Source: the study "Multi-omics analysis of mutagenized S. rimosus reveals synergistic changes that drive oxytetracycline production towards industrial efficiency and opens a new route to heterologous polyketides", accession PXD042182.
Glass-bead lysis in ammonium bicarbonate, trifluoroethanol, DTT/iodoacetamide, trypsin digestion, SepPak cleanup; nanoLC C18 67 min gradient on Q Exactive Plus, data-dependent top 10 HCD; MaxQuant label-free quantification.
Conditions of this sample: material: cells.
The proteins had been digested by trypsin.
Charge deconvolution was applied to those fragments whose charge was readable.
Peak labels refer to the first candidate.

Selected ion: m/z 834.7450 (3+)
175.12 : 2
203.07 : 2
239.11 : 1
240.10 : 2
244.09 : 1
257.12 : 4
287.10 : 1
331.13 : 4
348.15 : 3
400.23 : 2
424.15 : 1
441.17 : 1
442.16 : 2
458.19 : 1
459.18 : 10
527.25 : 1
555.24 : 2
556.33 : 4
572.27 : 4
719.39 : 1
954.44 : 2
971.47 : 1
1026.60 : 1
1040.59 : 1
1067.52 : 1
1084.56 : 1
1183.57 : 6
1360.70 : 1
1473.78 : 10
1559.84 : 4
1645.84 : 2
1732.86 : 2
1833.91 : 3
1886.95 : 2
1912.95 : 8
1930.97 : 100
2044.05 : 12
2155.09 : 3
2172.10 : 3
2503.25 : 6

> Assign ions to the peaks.
175.12: y1
203.07: b2
244.09: internal DQ
257.12: internal QQ
331.13: b3
400.23: y3
441.17: b4-H2O
442.16: b4-NH3
458.19: internal PTSGD
459.18: b4
555.24: b5-NH3
556.33: y4
572.27: b5
954.44: y9-NH3
971.47: y9
1067.52: y10-NH3
1084.56: y10
1360.70: y12
1473.78: y13
1645.84: y15
1732.86: y16
1833.91: y17
1912.95: y18-H2O
1930.97: y18
2044.05: y19
2155.09: y20-NH3
2172.10: y20

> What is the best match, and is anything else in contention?
SDQQIPTSGDIYLIGGGEDRPQR
Confidence: 99%